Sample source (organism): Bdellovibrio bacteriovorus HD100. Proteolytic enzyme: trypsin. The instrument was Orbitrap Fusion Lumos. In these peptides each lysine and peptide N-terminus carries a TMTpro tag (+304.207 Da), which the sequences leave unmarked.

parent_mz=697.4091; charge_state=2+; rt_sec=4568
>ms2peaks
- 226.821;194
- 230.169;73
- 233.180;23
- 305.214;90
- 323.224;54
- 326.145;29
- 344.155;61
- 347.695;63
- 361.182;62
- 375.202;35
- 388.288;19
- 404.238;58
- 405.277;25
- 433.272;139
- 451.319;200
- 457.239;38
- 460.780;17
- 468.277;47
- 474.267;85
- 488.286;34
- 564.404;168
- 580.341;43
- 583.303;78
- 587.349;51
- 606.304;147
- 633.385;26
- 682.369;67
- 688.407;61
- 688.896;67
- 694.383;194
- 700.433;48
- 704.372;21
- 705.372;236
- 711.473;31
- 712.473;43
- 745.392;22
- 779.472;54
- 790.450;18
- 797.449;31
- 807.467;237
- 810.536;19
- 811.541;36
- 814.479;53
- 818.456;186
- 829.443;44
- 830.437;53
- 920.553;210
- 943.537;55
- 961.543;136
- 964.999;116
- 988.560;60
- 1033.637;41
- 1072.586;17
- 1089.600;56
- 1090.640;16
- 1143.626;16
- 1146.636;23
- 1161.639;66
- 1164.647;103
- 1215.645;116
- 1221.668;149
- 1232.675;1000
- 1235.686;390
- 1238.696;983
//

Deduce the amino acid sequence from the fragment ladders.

The precursor has m/z 697.4091 and charge 2+, which gives a neutral mass of 1392.804 Da.

The y ions, taken from the C-terminus, build up from water plus a proton (19.018):
y ion 361.182: +342.164 = maybe R + W; order not shown
y ion 474.267: +113.085 = L/I
y ion 587.349: +113.082 = L/I
y ion 700.433: +113.084 = L/I
y ion 814.479: +114.046 = N
y ion 961.543: +147.064 = F
From: last y ion; to: whole peptide (MH+); difference: 432.27 = Q with the terminal +304.21

b series (read from the N-terminus; start 1.007, a proton):
b1 433.272: +432.265 = Q with the terminal +304.21
b2 580.341: +147.069 = F
b3 694.383: +114.042 = N
b4 807.467: +113.084 = L/I
b5 920.553: +113.086 = L/I
b6 1033.637: +113.084 = L/I
Taking water and the last b ion from MH+ leaves 342.16 = maybe R + W; order not shown

From these steps alone: QFNLLL[gap 342.164]. L stands for leucine or isoleucine, which have the same mass.

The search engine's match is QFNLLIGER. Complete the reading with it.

Gap 342.164 -> GER (342.165)
The whole peptide comes to 1392.805 Da, against 1392.804 measured.

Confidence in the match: 0.99
Fragment matches: 305.214 cleaved tag | 344.155 y3-17 | 361.182 y3 | 375.202 internal FNL | 405.277 a1 | 433.272 b1 | 457.239 y4-17 | 474.267 y4 | 488.286 internal FNLL | 580.341 b2 | 587.349 y5 | 688.407 p-18^2 | 688.896 p-17^2 | 694.383 b3 | 700.433 y6 | 779.472 a4 | 797.449 y7-17 | 807.467 b4 | 814.479 y7 | 920.553 b5 | 943.537 y8-18 | 961.543 y8 | 1033.637 b6